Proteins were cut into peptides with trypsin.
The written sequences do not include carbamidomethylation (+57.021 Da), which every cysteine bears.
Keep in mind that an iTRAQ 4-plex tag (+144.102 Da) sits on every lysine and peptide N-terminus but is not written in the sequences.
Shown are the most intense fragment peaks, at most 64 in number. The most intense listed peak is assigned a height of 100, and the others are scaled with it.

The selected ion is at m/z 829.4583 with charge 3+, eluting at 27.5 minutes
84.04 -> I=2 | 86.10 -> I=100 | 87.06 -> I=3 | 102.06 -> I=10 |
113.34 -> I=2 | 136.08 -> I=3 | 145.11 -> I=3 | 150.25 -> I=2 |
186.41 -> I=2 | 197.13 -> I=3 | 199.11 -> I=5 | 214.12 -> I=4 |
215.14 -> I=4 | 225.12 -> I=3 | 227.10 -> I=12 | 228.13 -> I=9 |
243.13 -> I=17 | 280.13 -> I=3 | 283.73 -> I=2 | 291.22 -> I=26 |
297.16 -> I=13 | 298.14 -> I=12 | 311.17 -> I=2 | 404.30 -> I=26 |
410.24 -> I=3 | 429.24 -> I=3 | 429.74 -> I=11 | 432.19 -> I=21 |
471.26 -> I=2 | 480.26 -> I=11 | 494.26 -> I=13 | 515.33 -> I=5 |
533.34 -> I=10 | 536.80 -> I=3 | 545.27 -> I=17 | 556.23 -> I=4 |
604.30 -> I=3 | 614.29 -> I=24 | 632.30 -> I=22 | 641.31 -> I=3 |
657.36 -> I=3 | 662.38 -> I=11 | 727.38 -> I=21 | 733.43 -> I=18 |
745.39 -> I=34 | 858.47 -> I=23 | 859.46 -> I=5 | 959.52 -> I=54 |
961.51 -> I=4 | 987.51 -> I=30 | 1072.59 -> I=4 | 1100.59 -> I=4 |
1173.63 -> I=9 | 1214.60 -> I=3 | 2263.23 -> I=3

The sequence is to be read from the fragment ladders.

Precursor at m/z 829.4583 and 3+, hence neutral mass 2485.353 Da.

y ladder, starting at 19.018 for water plus a proton, read from the C-terminus:
y1 291.22: +272.20 = K(+144.10)
y2 404.30: +113.08 = L/I
y3 533.34: +129.04 = E
y4 662.38: +129.04 = E
y5 733.43: +71.05 = A
y7 959.52: +226.09 = a gap that may be E + P (this step gives no order)
y8 1072.59: +113.07 = L/I
y9 1173.63: +101.04 = T
Delta (MH+ - last y): 1312.73 = an unresolved gap

b fragments, read from the N-terminus, starting with one proton (1.007):
b? 432.19: +431.18 = an unresolved gap
b? 545.27: +113.08 = L/I
b? 632.30: +87.03 = S
b? 745.39: +113.09 = L/I
b? 858.47: +113.08 = L/I
b? 987.51: +129.04 = E
b? 1100.59: +113.08 = L/I

Joining the ladders at b 1100.59 and y 1173.63: 213.15 = an unresolved gap

The steps fix [431.18]LSLLEL[213.15]TL[226.09]AEELK, where a mass stands for residues that they leave open. Leu and Ile weigh the same, so both are written L.

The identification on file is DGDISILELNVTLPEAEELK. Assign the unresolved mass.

431.18 = (+144.10)-DGD (calculated 431.177)
213.15 = NV (calculated 213.111)
226.09 = PE (calculated 226.095)
Peptide mass: 2485.341 Da (calculated).

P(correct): 0.99
Annotated peaks: imm(E-H2O) at 84.04; imm(L/I) at 86.10; imm(N) at 87.06; imm(E) at 102.06; internal TL-H2O at 197.13; internal PE-CO at 199.11; internal NV at 214.12; internal TL at 215.14; internal LE-H2O at 225.12; internal PE at 227.10; internal LN at 228.13; internal LE at 243.13; internal PEA-H2O at 280.13; y1 at 291.22; internal PEA at 298.14; y2 at 404.30; b3 at 432.19; y7-H2O++ at 471.26; y7++ at 480.26; y3-H2O at 515.33; y3 at 533.34; y8++ at 536.80; b4 at 545.27; internal PEAEE at 556.23; a5 at 604.30; b5-H2O at 614.29; b5 at 632.30; y4 at 662.38; b6-H2O at 727.38; y5 at 733.43; b6 at 745.39; b7 at 858.47; y7 at 959.52; b8 at 987.51; y8 at 1072.59; b9 at 1100.59; y9 at 1173.63